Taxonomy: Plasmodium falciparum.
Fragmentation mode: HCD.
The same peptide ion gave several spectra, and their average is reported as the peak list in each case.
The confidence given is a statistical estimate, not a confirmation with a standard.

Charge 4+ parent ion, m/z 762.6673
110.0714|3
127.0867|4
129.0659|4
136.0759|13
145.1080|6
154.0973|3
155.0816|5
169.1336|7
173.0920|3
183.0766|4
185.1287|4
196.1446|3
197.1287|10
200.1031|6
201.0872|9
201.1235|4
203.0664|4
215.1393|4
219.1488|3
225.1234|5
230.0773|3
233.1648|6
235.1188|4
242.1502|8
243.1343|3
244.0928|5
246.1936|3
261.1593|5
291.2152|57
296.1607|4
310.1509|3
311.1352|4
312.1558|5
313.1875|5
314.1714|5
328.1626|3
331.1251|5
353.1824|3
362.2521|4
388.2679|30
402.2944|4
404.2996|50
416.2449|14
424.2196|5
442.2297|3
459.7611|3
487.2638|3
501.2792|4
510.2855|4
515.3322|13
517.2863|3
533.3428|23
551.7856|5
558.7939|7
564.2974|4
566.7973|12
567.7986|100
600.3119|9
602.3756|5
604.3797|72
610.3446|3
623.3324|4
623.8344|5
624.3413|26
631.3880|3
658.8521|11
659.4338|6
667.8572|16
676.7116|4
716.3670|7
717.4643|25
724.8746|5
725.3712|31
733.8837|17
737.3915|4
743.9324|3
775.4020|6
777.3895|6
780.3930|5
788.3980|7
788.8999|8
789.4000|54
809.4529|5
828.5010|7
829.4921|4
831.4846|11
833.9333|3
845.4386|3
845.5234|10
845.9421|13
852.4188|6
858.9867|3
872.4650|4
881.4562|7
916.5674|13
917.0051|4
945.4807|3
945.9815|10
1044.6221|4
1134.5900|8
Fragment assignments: 291.2152 (y1 +K(itraq4)), 404.2996 (y2 +L), 533.3428 (y3 +E), 604.3797 (y4 +A), 717.4643 (y5 +I), 845.5234 (y6 +Q), 916.5674 (y7 +A), 1044.6221 (y8 +Q), 659.4338 (b3 +(itraq4)-K(itraq4)LE), 831.4846 (b5 +GD), 416.2449 (b5(2+)), 459.7611 (b6(2+) +S), 510.2855 (b7(2+) +T), 1134.5900 (b8 +D), 567.7986 (b8(2+)), 624.3413 (b9(2+) +L), 667.8572 (b10(2+) +S), 725.3712 (b11(2+) +D), 789.4000 (b12(2+) +Q), 845.9421 (b13(2+) +I), 881.4562 (b14(2+) +A), 945.9815 (b15(2+) +E), 515.3322 (y3-18), 828.5010 (y6-17), 501.2792 (b7-18(2+)), 558.7939 (b8-18(2+)), 658.8521 (b10-18(2+)), 716.3670 (b11-18(2+)), 780.3930 (b12-18(2+)), 173.0920 (int(AE-28)), 183.0766 (int(AE-18)), 185.1287 (int(IA)), 200.1031 (int(QA)), 201.0872 (int(AE)), 201.1235 (int(LS)), 203.0664 (int(DS)), 215.1393 (int(LE-28)), 225.1234 (int(LE-18)), 242.1502 (int(QI)), 243.1343 (int(LE)), 244.0928 (int(DQ)), 296.1607 (int(IAE-18)), 313.1875 (int(QIA)), 314.1714 (int(IAE)), 328.1626 (int(QAQ)), 331.1251 (int(SDQ)), 442.2297 (int(QIAE)), 145.1080 (cleaved tag), 829.4921 (y6-17+i)
Candidate sequences:
#1 (itraq4)-K(itraq4)LEGDSTDLSDQIAELQAQIAELK(itraq4): 0.99
Calculated monoisotopic mass: 3046.6399 Da | Matched intensity: 71% | Order not fixed by the main ion series: K1-E3, G4-D5